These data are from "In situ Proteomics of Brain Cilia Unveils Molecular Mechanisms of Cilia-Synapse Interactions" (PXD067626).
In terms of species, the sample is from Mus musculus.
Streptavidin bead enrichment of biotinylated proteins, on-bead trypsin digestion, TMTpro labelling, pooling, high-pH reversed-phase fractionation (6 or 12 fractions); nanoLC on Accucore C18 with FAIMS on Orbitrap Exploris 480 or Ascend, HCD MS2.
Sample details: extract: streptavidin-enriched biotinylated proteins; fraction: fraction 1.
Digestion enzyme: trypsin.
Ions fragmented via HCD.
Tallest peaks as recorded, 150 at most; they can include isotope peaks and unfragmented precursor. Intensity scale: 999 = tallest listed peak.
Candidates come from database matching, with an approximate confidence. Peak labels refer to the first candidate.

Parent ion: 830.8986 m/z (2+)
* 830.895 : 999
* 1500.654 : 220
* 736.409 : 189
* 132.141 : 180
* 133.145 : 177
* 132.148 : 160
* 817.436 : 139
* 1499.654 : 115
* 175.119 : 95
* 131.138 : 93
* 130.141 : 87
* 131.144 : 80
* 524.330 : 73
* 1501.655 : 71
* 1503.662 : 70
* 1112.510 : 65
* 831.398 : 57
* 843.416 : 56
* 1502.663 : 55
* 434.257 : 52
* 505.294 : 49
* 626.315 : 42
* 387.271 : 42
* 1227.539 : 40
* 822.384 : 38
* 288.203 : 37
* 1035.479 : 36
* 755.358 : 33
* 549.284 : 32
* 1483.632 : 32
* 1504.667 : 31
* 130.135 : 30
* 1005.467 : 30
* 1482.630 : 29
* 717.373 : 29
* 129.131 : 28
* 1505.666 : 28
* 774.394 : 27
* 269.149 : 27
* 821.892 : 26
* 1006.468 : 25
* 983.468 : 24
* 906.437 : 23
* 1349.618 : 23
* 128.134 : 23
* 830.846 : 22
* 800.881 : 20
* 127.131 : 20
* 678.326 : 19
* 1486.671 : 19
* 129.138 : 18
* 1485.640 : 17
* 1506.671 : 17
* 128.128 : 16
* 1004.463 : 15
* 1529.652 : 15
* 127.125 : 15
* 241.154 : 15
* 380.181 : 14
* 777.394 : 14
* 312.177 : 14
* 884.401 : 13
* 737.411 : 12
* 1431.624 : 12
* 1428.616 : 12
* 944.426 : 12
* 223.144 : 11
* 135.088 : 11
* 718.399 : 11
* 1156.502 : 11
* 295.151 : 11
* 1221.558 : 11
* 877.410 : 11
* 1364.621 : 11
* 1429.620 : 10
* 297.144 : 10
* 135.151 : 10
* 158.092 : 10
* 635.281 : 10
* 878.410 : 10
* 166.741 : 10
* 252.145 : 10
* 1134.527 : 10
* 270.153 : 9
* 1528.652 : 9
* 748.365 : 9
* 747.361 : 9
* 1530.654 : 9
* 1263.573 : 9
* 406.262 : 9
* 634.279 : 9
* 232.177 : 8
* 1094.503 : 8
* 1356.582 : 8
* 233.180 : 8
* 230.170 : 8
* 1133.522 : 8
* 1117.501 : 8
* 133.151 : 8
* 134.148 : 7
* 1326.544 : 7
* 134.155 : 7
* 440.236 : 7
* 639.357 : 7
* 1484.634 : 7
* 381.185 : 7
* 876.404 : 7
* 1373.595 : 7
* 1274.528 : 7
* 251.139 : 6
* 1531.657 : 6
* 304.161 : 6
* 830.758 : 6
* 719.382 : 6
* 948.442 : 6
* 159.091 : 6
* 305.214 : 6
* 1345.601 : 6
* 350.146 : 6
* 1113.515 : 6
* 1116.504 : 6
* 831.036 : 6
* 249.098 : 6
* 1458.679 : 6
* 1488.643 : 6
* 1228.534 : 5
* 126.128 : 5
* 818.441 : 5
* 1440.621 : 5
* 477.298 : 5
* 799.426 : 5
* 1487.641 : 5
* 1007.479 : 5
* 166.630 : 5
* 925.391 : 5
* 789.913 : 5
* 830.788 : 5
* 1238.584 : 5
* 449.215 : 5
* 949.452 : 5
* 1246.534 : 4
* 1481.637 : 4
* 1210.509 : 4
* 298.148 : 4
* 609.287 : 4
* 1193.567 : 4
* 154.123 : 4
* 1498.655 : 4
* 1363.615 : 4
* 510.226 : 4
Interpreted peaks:
tag reporter 126.128
tag reporter 127.125
tag reporter 127.131
tag reporter 128.128
tag reporter 128.134
tag reporter 129.131
tag reporter 129.138
tag reporter 130.135
tag reporter 130.141
tag reporter 131.138
tag reporter 131.144
tag reporter 132.141
tag reporter 132.148
tag reporter 133.145
tag reporter 133.151
tag reporter 134.148
tag reporter 134.155
tag reporter 135.151
y1-NH3 158.092
W immonium 159.091
y1 175.119
y2-NH3 295.151
cleaved tag 305.214
y2 312.177
a1 406.262
b1 434.257
y3 440.236
b2 549.284
y4-NH3 609.287
y4 626.315
b3 678.326
y5 755.358
b4 777.394
precursor-H2O²⁺ 821.892
precursor-NH3²⁺ 822.384
precursor²⁺ 830.895
precursor²⁺ isotope 831.398
y6 884.401
b5 906.437
y7 983.468
a6 1007.479
b6 1035.479
y8-H2O 1094.503
y8 1112.510
y8 isotope 1113.515
a7 1193.567
y9-NH3 1210.509
b7 1221.558
y9 1227.539
y9 isotope 1228.534
b8 1349.618
a9 1458.679
b9 1486.671
Candidates: {"(tmtpro)-EDEVEEWQHR": "99%"}
Modified residues: a TMTpro tag on the N-terminus | Formula: C65[13C]7H106N18[15N]2O25 | Calculated monoisotopic mass: 1659.7814 Da | Error: +0.8 ppm | Matched intensity: 58% | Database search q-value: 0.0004 | Protein's organism: Mus musculus | Neutral mass: 1659.783 Da